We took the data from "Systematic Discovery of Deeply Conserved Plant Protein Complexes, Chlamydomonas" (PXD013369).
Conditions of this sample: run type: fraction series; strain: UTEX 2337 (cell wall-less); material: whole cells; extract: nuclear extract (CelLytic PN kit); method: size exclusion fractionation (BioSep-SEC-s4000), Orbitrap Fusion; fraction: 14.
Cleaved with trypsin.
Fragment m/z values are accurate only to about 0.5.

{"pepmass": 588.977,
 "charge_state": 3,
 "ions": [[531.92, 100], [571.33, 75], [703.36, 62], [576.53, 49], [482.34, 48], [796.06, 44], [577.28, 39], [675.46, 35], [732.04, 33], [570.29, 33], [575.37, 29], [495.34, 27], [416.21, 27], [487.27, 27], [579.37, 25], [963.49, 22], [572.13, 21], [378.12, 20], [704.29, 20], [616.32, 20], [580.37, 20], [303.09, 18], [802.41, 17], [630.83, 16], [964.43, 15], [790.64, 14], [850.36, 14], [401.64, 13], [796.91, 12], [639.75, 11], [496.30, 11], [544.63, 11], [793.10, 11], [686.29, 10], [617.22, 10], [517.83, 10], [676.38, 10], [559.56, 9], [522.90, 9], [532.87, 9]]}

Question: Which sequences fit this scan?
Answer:
  DGKEYSGLLVSEALQR, very strong

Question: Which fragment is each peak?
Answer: 531.92 is b10²⁺ or y14³⁺ | 703.36 is y6 | 482.34 is b9²⁺ | 796.06 is b15²⁺ | 675.46 is b13²⁺ | 732.04 is b14²⁺ | 575.37 is b11²⁺ | 416.21 is y3 | 487.27 is y4 | 963.49 is b9 | 704.29 is y6 M+1 | 616.32 is y5 | 303.09 is y2 | 802.41 is y7 | 630.83 is b12-H2O²⁺ | 964.43 is b9 M+1 | 850.36 is b8 | 639.75 is b12²⁺ | 686.29 is y6-NH3 | 617.22 is y5 M+1 | 522.90 is b10-H2O²⁺